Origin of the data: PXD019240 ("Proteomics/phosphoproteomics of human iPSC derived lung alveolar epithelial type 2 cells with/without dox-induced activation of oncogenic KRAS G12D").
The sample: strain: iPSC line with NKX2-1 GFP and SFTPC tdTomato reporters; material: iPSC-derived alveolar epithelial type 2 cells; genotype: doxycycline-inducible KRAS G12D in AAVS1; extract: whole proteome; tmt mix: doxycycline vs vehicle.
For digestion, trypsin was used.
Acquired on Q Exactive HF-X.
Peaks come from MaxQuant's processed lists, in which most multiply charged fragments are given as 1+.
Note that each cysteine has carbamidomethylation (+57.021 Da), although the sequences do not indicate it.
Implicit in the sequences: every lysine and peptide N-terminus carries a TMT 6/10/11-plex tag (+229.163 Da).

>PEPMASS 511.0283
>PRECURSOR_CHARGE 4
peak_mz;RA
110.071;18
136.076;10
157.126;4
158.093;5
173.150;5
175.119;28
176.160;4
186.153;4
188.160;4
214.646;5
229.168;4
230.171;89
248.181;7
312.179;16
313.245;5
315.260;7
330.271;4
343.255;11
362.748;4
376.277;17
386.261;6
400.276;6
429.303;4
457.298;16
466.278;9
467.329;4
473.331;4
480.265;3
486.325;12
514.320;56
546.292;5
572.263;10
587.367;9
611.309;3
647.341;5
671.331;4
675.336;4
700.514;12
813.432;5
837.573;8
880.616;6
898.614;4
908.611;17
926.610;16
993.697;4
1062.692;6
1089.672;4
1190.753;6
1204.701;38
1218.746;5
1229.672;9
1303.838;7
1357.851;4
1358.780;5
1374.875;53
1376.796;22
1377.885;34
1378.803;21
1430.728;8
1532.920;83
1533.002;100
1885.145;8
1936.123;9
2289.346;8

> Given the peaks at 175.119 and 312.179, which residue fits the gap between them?
Difference 137.060, in line with histidine (H) (residue mass 137.059).

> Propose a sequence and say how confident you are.
LGGGPSDAKEVMEHR (prob. 99%)

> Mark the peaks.
175.119 y1+, 312.179 y2+, 572.263 y4+, 671.331 y5+, 1430.728 y10+, 343.255 b1+, 400.276 b2+, 457.298 b3+, 514.320 b4+, 813.432 b7+, 158.093 y1-NH3+, 315.260 a1+, 429.303 a3+, 486.325 a4+, 110.071 immonium H, 230.171 tag ion

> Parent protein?
RAC-beta serine/threonine-protein kinase (AKT2, P31751), residues 393 to 407.